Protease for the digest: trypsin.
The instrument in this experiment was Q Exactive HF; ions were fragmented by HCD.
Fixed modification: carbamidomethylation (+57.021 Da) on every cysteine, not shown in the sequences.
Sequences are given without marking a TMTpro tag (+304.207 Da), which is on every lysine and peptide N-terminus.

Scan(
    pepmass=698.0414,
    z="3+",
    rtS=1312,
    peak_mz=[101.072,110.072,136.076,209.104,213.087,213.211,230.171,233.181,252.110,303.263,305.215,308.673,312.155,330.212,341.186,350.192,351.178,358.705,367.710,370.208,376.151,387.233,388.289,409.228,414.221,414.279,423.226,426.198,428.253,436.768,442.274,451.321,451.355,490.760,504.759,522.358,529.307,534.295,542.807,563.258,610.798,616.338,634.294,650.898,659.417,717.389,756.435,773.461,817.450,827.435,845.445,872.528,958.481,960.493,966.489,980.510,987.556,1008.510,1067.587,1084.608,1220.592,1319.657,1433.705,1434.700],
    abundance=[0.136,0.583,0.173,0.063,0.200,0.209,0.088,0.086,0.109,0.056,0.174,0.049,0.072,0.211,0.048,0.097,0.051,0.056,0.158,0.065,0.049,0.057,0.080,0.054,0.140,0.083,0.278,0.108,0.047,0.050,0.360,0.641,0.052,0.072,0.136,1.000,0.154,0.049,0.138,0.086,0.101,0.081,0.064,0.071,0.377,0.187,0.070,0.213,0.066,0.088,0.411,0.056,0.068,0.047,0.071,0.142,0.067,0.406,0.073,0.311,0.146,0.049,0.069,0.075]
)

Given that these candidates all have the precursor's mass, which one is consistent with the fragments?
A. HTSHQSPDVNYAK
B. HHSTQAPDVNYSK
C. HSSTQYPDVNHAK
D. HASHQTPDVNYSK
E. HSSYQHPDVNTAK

C

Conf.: firm
Peak annotations: 101.07 -> Imm-Q, 110.07 -> Imm-H, 136.08 -> Imm-Y, 209.10 -> int(HA), 213.09 -> int(PD), 252.11 -> int(NH), 305.22 -> whole tag, 308.67 -> b3++, 312.16 -> int(PDV), 330.21 -> y3++, 350.19 -> b4-H2O++, 351.18 -> int(VNH), 376.15 -> int(YPD), 387.23 -> y4++, 414.22 -> b5-H2O++, 414.28 -> a1, 423.23 -> b5++, 426.20 -> int(PDVN), 428.25 -> y5-NH3++, 436.77 -> y5++, 442.27 -> b1, 451.32 -> y1, 504.76 -> b6++, 522.36 -> y2, 529.31 -> b2, 534.30 -> y7-NH3++, 542.81 -> y7++, 563.26 -> int(PDVNH), 610.80 -> b8++, 616.34 -> b3, 634.29 -> int(PDVNHA), 659.42 -> y3, 717.39 -> b4, 756.44 -> y4-NH3, 773.46 -> y4, 817.45 -> a5, 827.44 -> b5-H2O, 845.45 -> b5, 872.53 -> y5, 980.51 -> a6, 987.56 -> y6, 1008.51 -> b6, 1067.59 -> y7-NH3, 1084.61 -> y7, 1220.59 -> b8, 1319.66 -> b9, 1433.71 -> b10, 1434.70 -> b10 isotope